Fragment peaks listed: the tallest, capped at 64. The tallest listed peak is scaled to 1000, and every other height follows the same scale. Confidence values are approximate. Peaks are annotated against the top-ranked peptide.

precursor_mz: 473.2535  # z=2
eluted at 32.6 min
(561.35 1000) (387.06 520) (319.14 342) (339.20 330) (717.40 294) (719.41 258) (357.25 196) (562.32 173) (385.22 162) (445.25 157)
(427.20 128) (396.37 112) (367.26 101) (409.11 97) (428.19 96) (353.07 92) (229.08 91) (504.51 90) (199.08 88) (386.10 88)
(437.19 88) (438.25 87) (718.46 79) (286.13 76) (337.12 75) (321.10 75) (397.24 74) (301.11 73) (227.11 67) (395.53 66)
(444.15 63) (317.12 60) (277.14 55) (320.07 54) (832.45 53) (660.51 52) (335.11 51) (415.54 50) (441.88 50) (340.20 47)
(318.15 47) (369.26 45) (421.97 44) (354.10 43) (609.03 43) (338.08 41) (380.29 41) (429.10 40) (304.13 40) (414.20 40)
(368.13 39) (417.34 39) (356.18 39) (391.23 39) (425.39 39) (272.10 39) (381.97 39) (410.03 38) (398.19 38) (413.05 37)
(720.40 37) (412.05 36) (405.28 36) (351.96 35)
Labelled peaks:
304.13,y2
417.34,y3
561.35,y5
717.40,y7
832.45,y8
229.08,b2
385.22,b4
367.26,b4-H2O
357.25,a4
414.20,a5
562.32,y5 isotope
718.46,y7 isotope
Match: LDGVGSIER
Probability: 0.99
Formula: C39H68N12O15; Monoisotopic mass: 944.4927 Da; Intensity explained: 34%; Cleavages seen: 5 of 8; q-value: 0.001; From protein: N-acetylglucosamine-6-phosphate deacetylase-like protein (TCDM_01242, V5C012); Protein's organism: Trypanosoma cruzi; Precursor neutral mass: 944.492 Da

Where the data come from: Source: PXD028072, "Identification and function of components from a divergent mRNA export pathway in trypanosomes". Sample from Trypanosoma cruzi Dm28c. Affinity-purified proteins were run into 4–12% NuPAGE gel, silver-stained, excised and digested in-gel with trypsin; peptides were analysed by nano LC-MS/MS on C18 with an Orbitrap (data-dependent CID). Experimental condition: strain: Dm28c; treatment: pull-down bait TceIF4AIII. Peptides were generated by digestion with trypsin. Mass spectrometer used: LTQ Orbitrap XL ETD. Fragment m/z values are accurate only to about 0.5.